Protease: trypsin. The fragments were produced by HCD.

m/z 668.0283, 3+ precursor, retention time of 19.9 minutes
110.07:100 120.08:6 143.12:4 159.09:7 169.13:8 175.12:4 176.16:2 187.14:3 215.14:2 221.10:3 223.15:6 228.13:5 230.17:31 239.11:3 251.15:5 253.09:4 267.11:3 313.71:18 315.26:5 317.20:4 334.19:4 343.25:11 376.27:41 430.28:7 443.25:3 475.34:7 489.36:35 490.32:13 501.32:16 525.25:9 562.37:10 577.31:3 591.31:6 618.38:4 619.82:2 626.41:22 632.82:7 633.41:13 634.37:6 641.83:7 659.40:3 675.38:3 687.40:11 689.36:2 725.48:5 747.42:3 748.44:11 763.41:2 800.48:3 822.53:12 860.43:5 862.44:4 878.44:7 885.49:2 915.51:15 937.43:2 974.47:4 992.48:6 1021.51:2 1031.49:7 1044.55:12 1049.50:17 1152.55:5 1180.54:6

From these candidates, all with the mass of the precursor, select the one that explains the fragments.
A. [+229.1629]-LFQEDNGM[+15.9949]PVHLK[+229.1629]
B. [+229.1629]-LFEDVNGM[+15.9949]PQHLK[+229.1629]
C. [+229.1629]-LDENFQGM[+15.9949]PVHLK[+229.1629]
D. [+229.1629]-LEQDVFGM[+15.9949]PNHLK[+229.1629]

(A)

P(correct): 99%
Ion assignments:
m/z 376.27: y1
m/z 489.36: y2
m/z 626.41: y3
m/z 313.71: y3^2
m/z 725.48: y4
m/z 822.53: y5
m/z 343.25: b1
m/z 490.32: b2
m/z 618.38: b3
m/z 747.42: b4
m/z 862.44: b5
m/z 1180.54: b8
m/z 619.82: y9-17^2
m/z 315.26: a1
m/z 1152.55: a8
m/z 223.15: HL-28 internal
m/z 251.15: HL internal
m/z 334.19: PVH internal
m/z 110.07: immonium H
m/z 120.08: immonium F
m/z 230.17: cleaved tag